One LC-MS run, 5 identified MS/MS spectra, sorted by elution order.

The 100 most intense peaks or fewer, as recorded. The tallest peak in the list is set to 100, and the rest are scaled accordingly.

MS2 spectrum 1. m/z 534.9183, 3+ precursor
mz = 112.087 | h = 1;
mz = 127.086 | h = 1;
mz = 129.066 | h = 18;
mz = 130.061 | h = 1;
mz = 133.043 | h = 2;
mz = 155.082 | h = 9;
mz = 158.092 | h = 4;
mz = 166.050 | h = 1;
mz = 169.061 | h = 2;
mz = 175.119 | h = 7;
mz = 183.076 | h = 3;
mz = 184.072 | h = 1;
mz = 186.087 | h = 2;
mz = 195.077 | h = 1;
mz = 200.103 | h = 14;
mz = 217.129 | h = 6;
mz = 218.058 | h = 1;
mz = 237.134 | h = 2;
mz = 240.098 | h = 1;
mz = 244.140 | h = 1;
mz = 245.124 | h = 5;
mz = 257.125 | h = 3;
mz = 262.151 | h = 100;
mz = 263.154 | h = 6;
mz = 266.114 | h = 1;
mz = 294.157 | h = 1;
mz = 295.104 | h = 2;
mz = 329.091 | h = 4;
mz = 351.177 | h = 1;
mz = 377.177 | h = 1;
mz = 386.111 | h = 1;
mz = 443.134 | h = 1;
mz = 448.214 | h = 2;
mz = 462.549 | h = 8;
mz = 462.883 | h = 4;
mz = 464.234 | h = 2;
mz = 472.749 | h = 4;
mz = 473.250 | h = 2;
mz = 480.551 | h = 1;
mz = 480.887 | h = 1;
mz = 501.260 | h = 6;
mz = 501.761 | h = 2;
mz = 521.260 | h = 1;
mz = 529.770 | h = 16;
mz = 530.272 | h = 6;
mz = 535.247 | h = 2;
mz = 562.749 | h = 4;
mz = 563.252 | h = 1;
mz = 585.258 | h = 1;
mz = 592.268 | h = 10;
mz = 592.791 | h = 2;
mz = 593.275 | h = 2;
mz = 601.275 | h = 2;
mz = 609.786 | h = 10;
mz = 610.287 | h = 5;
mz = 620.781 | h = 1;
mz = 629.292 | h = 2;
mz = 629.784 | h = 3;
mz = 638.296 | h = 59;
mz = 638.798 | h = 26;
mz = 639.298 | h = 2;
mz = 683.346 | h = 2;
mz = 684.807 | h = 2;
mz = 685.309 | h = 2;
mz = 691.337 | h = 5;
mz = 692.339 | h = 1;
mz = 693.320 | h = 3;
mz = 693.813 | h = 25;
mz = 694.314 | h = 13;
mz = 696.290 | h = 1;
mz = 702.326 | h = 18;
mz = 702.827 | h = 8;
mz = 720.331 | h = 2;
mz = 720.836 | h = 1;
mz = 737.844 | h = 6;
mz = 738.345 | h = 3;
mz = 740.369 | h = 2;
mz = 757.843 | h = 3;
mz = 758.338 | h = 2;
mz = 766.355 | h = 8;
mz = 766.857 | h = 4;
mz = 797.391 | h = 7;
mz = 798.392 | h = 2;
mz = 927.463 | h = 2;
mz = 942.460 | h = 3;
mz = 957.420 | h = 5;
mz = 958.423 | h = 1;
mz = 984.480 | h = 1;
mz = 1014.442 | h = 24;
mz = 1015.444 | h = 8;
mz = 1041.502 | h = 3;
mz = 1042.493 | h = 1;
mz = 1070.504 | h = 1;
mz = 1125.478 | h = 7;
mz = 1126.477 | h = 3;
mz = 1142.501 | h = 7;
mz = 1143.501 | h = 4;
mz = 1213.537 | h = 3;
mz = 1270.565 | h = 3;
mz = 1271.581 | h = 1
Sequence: AGAQGC(cam)GGPRVGSADSR
Confidence: 99%
Backbone bonds with an ion: 14 of 16
Measured neutral mass: 1601.733 Da
Order not fixed by the main ion series: P9-R10, G12-S13
Annotated peaks: y(1) at 175.119; y(2) at 262.151; y(3) at 377.177; y(4) at 448.214; y(6) at 592.268; y(7) at 691.337; y(9)²⁺ at 472.749; y(10)²⁺ at 501.260; y(11)²⁺ at 529.770; y(12)²⁺ at 609.786; y(13)²⁺ at 638.296; y(14)²⁺ at 702.326; y(15)²⁺ at 737.844; y(16)²⁺ at 766.355; b(2) at 129.066; b(3) at 200.103; y(1)-NH3 at 158.092; y(2)-H2O at 244.140; y(2)-NH3 at 245.124; y(9)-NH3 at 927.463; y(9)-NH3²⁺ at 464.234; y(10)-NH3 at 984.480; y(11)-NH3 at 1041.502; y(11)-NH3²⁺ at 521.260; y(12)-NH3²⁺ at 601.275; y(13)-H2O²⁺ at 629.292; y(13)-NH3²⁺ at 629.784; y(14)-H2O²⁺ at 693.320; y(14)-NH3²⁺ at 693.813; y(16)-NH3²⁺ at 757.843; internal-GP-CO at 127.086; internal-GP at 155.082; internal-QG at 186.087; internal-GC(cam) at 218.058; internal-GAQ at 257.125; imm. R-NH3 at 112.087; imm. C(cam) at 133.043; y(2) M+1 at 263.154; y(9)²⁺ M+1 at 473.250; y(10)²⁺ M+1 at 501.761; y(11)²⁺ M+1 at 530.272; y(6) M+1 at 593.275; y(12)²⁺ M+1 at 610.287; y(13)²⁺ M+1 at 638.798; y(13)²⁺ M+2 at 639.298; y(7) M+1 at 692.339; y(14)-NH3²⁺ M+1 at 694.314; y(14)²⁺ M+1 at 702.827; y(15)²⁺ M+1 at 738.345; y(16)-NH3²⁺ M+1 at 758.338; y(16)²⁺ M+1 at 766.857

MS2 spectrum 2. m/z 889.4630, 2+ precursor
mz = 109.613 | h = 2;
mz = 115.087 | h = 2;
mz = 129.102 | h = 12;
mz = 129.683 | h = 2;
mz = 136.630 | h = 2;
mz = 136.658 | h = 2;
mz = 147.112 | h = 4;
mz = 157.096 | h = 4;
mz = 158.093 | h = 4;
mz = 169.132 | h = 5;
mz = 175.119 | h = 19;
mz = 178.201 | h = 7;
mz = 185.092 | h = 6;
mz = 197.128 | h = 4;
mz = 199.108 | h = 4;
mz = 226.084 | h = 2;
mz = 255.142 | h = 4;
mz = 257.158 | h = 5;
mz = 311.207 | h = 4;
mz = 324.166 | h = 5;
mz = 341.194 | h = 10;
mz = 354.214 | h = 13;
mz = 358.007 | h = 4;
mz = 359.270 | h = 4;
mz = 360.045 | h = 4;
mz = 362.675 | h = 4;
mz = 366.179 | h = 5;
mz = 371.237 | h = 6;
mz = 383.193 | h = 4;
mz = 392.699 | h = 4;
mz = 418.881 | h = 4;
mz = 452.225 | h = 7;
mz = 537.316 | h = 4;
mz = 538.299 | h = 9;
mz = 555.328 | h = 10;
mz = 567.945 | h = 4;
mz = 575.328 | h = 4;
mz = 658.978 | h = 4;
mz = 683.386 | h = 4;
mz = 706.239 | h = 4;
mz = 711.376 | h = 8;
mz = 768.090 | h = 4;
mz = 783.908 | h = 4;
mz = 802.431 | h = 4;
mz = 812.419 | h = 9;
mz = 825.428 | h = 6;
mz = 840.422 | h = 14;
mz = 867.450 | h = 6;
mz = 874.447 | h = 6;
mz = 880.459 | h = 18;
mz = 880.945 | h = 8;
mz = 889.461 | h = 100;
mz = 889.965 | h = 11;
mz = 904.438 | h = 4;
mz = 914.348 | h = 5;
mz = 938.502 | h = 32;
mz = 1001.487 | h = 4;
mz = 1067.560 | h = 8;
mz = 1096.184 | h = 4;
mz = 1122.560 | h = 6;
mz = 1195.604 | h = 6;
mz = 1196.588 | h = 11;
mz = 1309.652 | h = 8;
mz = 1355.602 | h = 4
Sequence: PSRQLEEPGAGTPSPVR
Confidence: 99%
Backbone bonds with an ion: 10 of 16
Measured neutral mass: 1776.911 Da
Order not fixed by the main ion series: P1-S2, P8-G11, P13-S14, P15-V16
Annotated peaks: y(1) at 175.119; y(3) at 371.237; y(5) at 555.328; y(10) at 938.502; y(11) at 1067.560; y(12) at 1196.588; y(13) at 1309.652; b(2) at 185.092; b(3) at 341.194; b(6) at 711.376; b(7) at 840.422; b(11) at 1122.560; y(1)-NH3 at 158.093; y(2)-NH3 at 257.158; y(3)-NH3 at 354.214; y(5)-H2O at 537.316; y(5)-NH3 at 538.299; b(3)-NH3 at 324.166; b(4)-NH3 at 452.225; a(2) at 157.096; a(6) at 683.386; a(7) at 812.419; prec-H2O²⁺ at 880.459; prec-NH3²⁺ at 880.945; prec²⁺ at 889.461; internal-PV-CO at 169.132; internal-PV at 197.128; internal-TP at 199.108; internal-TPSP at 383.193; prec²⁺ M+1 at 889.965

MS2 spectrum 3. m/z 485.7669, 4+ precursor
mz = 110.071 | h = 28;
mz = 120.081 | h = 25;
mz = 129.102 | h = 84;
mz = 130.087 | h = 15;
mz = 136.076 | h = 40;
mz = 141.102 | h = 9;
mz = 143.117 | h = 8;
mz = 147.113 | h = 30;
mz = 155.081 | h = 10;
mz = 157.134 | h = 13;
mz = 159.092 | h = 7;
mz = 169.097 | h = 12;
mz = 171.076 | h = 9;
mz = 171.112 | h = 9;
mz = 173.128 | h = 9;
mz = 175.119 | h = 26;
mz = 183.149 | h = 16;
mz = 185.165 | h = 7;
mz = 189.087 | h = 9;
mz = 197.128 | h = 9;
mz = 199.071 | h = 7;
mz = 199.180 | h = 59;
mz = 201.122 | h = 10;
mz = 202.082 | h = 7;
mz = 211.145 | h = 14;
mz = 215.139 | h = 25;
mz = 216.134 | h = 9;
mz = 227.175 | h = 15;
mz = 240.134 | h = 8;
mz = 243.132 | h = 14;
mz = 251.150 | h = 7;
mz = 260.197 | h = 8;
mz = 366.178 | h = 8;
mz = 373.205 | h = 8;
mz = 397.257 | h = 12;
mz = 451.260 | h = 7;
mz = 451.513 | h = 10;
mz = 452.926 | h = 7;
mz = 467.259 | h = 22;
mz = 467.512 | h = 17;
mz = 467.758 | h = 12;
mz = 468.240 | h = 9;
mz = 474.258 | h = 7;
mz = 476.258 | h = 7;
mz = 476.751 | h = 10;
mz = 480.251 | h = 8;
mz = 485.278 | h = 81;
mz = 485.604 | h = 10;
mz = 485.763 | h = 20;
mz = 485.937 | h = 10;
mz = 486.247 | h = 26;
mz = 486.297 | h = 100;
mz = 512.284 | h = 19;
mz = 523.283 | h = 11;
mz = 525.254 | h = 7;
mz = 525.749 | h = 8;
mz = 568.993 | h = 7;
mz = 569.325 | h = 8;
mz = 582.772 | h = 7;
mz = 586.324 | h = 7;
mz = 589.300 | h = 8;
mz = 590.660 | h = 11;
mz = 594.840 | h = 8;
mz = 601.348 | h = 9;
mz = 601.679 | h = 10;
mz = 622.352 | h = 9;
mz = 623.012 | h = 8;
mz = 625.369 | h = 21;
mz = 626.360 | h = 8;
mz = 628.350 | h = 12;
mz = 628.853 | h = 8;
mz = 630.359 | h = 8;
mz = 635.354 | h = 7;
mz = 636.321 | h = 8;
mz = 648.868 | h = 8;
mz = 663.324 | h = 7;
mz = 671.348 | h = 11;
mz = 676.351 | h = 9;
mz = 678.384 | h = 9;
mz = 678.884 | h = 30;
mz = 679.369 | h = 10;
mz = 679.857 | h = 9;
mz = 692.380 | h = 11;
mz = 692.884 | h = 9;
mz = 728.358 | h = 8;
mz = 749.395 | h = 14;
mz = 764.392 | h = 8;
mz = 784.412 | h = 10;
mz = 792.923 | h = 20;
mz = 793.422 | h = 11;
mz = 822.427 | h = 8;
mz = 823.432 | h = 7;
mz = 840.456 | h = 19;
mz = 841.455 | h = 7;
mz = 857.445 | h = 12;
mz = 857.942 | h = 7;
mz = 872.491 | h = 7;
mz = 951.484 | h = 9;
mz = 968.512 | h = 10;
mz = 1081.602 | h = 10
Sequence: IIESNSSKIQSQIDHIK
Confidence: 99%
Backbone bonds with an ion: 12 of 16
Measured neutral mass: 1939.038 Da
Order not fixed by the main ion series: S4-N5, S7-K8, S11-Q12
Annotated peaks: y(1) at 147.113; y(2) at 260.197; y(3) at 397.257; y(4) at 512.284; y(5) at 625.369; y(7) at 840.456; y(8) at 968.512; y(9) at 1081.602; y(11)²⁺ at 648.868; y(12)²⁺ at 692.380; y(14)²⁺ at 792.923; y(15)²⁺ at 857.445; b(2) at 227.175; y(1)-H2O at 129.102; y(1)-NH3 at 130.087; y(8)-NH3 at 951.484; y(14)-NH3²⁺ at 784.412; a(2) at 199.180; internal-IDH at 366.178; imm. H at 110.071; y(12)²⁺ M+1 at 692.884; y(14)²⁺ M+1 at 793.422; y(7) M+1 at 841.455; y(15)²⁺ M+1 at 857.942

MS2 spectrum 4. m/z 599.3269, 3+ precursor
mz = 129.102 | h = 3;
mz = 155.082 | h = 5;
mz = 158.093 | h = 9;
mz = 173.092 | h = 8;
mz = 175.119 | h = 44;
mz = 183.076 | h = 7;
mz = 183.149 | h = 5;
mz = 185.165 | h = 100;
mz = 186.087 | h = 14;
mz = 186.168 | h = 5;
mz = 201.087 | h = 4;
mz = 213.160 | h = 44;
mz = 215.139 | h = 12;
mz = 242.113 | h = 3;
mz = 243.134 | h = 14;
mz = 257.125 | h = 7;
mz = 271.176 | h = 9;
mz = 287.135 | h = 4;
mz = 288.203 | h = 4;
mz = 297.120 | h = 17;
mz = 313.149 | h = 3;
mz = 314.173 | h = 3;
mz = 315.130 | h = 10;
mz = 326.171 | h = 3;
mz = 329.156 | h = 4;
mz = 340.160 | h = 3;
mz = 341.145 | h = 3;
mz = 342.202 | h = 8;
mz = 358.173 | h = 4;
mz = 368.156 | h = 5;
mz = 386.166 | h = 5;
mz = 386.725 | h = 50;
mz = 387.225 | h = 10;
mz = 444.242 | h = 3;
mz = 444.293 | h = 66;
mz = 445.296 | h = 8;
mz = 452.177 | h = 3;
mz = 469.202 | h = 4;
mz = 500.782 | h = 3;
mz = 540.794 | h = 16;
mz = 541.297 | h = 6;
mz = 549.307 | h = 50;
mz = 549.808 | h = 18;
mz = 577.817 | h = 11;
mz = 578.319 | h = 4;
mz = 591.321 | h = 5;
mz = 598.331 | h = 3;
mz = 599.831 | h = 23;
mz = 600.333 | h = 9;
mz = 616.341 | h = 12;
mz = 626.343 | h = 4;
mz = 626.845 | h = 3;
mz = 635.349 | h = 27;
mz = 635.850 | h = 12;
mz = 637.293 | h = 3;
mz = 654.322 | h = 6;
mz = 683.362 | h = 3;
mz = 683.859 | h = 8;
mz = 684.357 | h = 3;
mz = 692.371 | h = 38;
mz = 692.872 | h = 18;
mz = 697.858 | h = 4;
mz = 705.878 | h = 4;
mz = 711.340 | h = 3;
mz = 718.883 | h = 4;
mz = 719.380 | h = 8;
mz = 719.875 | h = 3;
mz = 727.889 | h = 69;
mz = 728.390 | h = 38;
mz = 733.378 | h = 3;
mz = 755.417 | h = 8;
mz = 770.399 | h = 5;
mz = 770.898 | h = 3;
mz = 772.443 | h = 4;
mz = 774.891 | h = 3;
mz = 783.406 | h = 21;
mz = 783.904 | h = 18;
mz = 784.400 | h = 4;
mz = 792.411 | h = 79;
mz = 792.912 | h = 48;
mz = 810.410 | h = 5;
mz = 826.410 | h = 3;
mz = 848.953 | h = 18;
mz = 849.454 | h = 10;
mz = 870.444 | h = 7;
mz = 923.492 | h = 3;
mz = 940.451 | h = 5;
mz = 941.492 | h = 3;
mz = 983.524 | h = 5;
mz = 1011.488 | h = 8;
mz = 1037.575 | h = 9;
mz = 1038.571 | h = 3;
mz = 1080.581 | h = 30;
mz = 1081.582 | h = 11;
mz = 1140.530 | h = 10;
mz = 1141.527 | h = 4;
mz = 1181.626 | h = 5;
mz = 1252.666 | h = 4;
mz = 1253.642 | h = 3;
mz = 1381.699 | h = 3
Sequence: VLEANATPLDRGDGVLR
Confidence: 99%
Backbone bonds with an ion: 13 of 16
Measured neutral mass: 1794.959 Da
Order not fixed by the main ion series: A6-T7, G12-D13, G14-V15
Annotated peaks: y(1) at 175.119; y(2) at 288.203; y(4) at 444.293; y(6) at 616.341; y(7) at 772.443; y(7)²⁺ at 386.725; y(8)²⁺ at 444.242; y(9)²⁺ at 500.782; y(10)²⁺ at 549.307; y(12)²⁺ at 635.349; y(13)²⁺ at 692.371; y(14)²⁺ at 727.889; y(15)²⁺ at 792.411; y(16)²⁺ at 848.953; b(2) at 213.160; b(3) at 342.202; y(1)-NH3 at 158.093; y(2)-NH3 at 271.176; y(7)-NH3 at 755.417; y(8)-NH3 at 870.444; y(9)-NH3 at 983.524; y(10)-NH3 at 1080.581; y(10)-NH3²⁺ at 540.794; y(11)-NH3 at 1181.626; y(11)-NH3²⁺ at 591.321; y(12)-NH3 at 1252.666; y(12)-H2O²⁺ at 626.343; y(13)-H2O²⁺ at 683.362; y(13)-NH3²⁺ at 683.859; y(14)-H2O²⁺ at 718.883; y(14)-NH3²⁺ at 719.380; y(15)-H2O²⁺ at 783.406; a(2) at 185.165; internal-AT-H2O at 155.082; internal-AT at 173.092; internal-EA-H2O at 183.076; internal-AN at 186.087; internal-EA at 201.087; internal-LE-CO at 215.139; internal-LE at 243.134; internal-ANA at 257.125; internal-NAT at 287.135; internal-EAN-H2O at 297.120; internal-LEA at 314.173; internal-EAN at 315.130; internal-PLD at 326.171; internal-DRG at 329.156; internal-ANAT at 358.173; internal-EANA at 386.166; internal-PLDRGD at 654.322; a(2) M+1 at 186.168; y(7)²⁺ M+1 at 387.225; y(4) M+1 at 445.296; y(10)-NH3²⁺ M+1 at 541.297; y(10)²⁺ M+1 at 549.808; y(12)-H2O²⁺ M+1 at 626.845; y(12)²⁺ M+1 at 635.850; y(13)-NH3²⁺ M+1 at 684.357; y(13)²⁺ M+1 at 692.872; y(14)-NH3²⁺ M+1 at 719.875; y(14)²⁺ M+1 at 728.390; y(15)-H2O²⁺ M+1 at 783.904; y(15)-H2O²⁺ M+2 at 784.400; y(15)²⁺ M+1 at 792.912; y(16)²⁺ M+1 at 849.454; y(10)-NH3 M+1 at 1081.582

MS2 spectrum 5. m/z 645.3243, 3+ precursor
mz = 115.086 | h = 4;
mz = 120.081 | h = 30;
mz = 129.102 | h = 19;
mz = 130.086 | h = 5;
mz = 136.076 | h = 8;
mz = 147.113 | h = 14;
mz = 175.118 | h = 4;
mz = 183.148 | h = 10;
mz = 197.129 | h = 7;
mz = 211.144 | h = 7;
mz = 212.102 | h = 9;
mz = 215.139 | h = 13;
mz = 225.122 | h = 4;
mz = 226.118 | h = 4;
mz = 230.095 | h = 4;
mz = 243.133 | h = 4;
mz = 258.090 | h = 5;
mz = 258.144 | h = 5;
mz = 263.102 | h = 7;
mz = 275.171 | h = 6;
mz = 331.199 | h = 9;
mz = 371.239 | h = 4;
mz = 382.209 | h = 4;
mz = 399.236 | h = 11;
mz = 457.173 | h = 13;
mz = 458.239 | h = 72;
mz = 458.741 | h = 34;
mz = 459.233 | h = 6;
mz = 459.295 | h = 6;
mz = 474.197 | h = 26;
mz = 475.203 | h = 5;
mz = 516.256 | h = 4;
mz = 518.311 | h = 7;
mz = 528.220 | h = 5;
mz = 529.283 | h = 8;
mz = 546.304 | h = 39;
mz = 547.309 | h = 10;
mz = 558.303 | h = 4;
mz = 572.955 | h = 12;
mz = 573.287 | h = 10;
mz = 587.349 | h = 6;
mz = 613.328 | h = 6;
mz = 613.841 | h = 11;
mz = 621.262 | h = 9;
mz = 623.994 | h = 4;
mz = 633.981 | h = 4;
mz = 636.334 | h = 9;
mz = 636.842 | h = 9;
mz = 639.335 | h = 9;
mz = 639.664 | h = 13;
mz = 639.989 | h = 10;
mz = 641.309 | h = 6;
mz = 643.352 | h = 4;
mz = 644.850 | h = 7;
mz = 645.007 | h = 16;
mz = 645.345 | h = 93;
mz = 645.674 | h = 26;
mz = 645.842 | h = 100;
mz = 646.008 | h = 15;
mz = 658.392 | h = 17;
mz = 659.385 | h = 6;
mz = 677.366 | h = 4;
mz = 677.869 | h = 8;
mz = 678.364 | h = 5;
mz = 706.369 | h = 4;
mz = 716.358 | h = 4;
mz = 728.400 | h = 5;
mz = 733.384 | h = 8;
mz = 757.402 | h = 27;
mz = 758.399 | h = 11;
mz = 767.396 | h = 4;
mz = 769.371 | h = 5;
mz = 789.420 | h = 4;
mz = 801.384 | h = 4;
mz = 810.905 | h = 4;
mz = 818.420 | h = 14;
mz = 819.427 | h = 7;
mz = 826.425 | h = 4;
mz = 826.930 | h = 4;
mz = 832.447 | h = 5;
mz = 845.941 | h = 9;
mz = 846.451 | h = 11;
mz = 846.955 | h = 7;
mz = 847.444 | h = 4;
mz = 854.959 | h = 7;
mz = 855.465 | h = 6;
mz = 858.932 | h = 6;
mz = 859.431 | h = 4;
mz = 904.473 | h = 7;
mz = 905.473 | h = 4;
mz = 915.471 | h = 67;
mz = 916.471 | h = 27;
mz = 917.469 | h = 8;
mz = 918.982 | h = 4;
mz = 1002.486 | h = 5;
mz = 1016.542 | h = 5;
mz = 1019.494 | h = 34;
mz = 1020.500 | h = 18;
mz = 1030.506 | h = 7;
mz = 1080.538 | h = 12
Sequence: KGNVFPNFDPC(cam)AQALQK
Confidence: 99%
Backbone bonds with an ion: 12 of 16
Measured neutral mass: 1932.951 Da
Order not fixed by the main ion series: K1-V4, A14-L15
Annotated peaks: y(1) at 147.113; y(2) at 275.171; y(4) at 459.295; y(5) at 587.349; y(6) at 658.392; y(7) at 818.420; y(8) at 915.471; y(8)²⁺ at 458.239; y(9) at 1030.506; b(4) at 399.236; b(5) at 546.304; b(6) at 643.352; b(7) at 757.402; b(8) at 904.473; b(9) at 1019.494; y(1)-H2O at 129.102; y(1)-NH3 at 130.086; y(2)-NH3 at 258.144; y(7)-NH3 at 801.384; b(4)-NH3 at 382.209; b(5)-NH3 at 529.283; b(9)-NH3 at 1002.486; a(4) at 371.239; a(5) at 518.311; internal-PN at 212.102; internal-PC(cam)-CO at 230.095; internal-PC(cam) at 258.090; internal-FD at 263.102; internal-PNFD at 474.197; internal-PC(cam)AQA at 528.220; internal-PC(cam)AQAL at 641.309; imm. F at 120.081; y(8)²⁺ M+1 at 458.741; internal-PNFD M+1 at 475.203; b(5) M+1 at 547.309; b(7) M+1 at 758.399; y(7) M+1 at 819.427; b(8) M+1 at 905.473; y(8) M+1 at 916.471; y(8) M+2 at 917.469; b(9) M+1 at 1020.500

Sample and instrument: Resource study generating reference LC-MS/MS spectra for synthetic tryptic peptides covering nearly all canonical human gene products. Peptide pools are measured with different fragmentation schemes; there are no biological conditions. Sample conditions: run type: standard. The peptide ions were fragmented by HCD. The sample consists of synthetic peptides.